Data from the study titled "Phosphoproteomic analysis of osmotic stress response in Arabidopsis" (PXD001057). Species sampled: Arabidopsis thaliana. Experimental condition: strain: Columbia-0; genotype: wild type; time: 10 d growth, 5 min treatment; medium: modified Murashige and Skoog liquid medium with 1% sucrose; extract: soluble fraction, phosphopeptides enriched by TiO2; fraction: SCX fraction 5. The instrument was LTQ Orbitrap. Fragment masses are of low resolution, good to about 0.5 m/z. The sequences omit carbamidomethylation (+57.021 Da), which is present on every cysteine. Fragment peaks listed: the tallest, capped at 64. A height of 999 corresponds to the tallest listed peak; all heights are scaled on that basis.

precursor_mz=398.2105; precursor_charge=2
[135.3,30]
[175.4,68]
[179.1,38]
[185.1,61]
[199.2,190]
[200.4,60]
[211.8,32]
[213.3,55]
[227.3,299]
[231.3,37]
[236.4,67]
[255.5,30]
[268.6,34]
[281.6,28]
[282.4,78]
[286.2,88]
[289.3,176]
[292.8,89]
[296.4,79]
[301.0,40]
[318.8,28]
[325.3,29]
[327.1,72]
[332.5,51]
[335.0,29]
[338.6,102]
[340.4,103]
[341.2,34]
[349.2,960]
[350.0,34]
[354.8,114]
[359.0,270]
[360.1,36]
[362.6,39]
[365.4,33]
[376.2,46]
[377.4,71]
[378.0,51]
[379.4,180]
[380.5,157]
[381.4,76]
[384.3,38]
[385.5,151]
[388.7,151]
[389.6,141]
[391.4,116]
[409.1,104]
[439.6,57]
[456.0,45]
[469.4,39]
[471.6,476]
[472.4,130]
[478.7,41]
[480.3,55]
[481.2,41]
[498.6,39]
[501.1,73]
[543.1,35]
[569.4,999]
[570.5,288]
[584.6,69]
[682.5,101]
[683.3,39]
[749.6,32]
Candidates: {"ILT(ph)VGGR": "very strong, 98%"}
PTMs: phosphorylation on T3; Elemental formula: C31H59N10O12P; Bond coverage: 4 of 6; Observed mass: 794.406 Da; Stretches of unproven order: T3-V4
Fragment ions: 569.4 = y5 | 349.2 = precursor-H3PO4++ | 471.6 = y5-H3PO4 | 227.3 = b2 | 570.5 = y5 13C | 199.2 = a2 | 289.3 = y3 | 682.5 = y6 | 292.8 = y6-H3PO4++ | 584.6 = y6-H3PO4 | 175.4 = y1